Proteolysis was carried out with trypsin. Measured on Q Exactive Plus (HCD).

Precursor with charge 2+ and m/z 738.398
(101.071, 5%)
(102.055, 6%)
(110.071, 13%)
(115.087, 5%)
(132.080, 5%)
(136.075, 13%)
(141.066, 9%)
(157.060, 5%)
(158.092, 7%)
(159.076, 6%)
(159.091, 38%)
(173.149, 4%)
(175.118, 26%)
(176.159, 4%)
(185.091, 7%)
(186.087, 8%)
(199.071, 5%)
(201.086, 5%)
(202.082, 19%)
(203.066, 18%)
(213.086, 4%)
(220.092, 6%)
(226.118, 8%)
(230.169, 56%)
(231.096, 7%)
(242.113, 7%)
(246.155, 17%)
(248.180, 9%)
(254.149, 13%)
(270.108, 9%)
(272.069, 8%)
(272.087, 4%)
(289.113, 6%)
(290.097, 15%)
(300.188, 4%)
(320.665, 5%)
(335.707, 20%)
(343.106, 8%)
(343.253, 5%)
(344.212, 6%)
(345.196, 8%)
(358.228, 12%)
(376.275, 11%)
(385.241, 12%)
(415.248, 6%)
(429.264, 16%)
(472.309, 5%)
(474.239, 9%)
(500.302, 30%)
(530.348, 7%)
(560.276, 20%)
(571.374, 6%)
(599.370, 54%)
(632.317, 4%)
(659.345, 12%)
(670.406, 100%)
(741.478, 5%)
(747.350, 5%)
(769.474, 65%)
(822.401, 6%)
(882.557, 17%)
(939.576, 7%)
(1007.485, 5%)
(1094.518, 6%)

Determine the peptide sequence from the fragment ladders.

The precursor's neutral mass is 1474.781 Da, given m/z 738.398 and charge 2+.

The b ladder begins at 1.007 (a proton) and is read from the N-terminus:
b1 358.228: +357.221 = Q with the terminal +229.16
b2 429.264: +71.036 = A
b3 500.302: +71.038 = A
b4 599.370: +99.068 = V
b5 670.406: +71.036 = A
b6 769.474: +99.068 = V
b7 882.557: +113.083 = L/I
b8 939.576: +57.019 = G
Last b ion to MH+ minus water: 518.20 = residues not identified by this step

That gives (tmt)-QAAVAVLG[gap 518.20]; these steps do not settle the rest. Leu and Ile weigh the same, so both are written L.

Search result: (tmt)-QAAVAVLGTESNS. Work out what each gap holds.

518.20 Da is TESNS, whose residues add up to 518.197.
The peptide's calculated mass is 1474.783 Da.

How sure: 0.99
Peaks accounted for: 670.41 (b5); 769.47 (b6); 230.17 (intact tag); 599.37 (b4); 500.30 (b3); 202.08 (y2-H2O); 203.07 (y2-NH3); 882.56 (b7); 429.26 (b2); 290.10 (y3-NH3); 358.23 (b1); 141.07 (int(GT-H2O)); 939.58 (b8); 231.10 (int(TE)); 220.09 (y2); 289.11 (y3-H2O); 159.08 (int(GT)); 102.06 (imm E); 571.37 (a4); 741.48 (a6); 472.31 (a3); 101.07 (imm Q); 213.09 (int(TE-H2O))